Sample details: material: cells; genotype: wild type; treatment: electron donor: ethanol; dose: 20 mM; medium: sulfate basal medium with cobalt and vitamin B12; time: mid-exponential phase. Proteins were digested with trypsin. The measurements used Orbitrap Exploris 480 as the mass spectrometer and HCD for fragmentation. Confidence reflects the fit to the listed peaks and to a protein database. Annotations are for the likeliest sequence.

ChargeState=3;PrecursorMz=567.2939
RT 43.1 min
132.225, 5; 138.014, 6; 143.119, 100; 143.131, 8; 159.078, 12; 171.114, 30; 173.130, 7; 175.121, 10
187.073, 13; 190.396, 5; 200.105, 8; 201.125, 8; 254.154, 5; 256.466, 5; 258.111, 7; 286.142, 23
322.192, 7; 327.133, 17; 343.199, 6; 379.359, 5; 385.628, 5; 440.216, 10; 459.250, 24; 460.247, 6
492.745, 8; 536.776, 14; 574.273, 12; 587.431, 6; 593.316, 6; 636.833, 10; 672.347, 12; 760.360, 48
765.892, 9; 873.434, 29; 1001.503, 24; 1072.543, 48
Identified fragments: 143.12 (a2), 159.08 (AS internal), 171.11 (b2), 173.13 (SI-CO internal), 175.12 (y1), 187.07 (DA internal), 200.11 (AQ internal), 201.13 (SI internal), 258.11 (DAA internal), 286.14 (b3), 322.19 (y2), 343.20 (AASI internal), 459.25 (y3), 492.75 (y7-NH3 2+), 536.78 (y8 2+), 574.27 (y4), 593.32 (y9 2+), 636.83 (y10 2+), 672.35 (y11 2+), 760.36 (y5), 873.43 (y6), 1001.50 (y7), 1072.54 (y8)
Assignment: GLDAASIAQIWDHFR
Posterior probability: 0.99
Other possibilities: nothing close
Matched intensity: 83%
From protein: ABC transporter ATP-binding protein (C3Y92_18820, A0A4P6HUK7)
Location: 415-429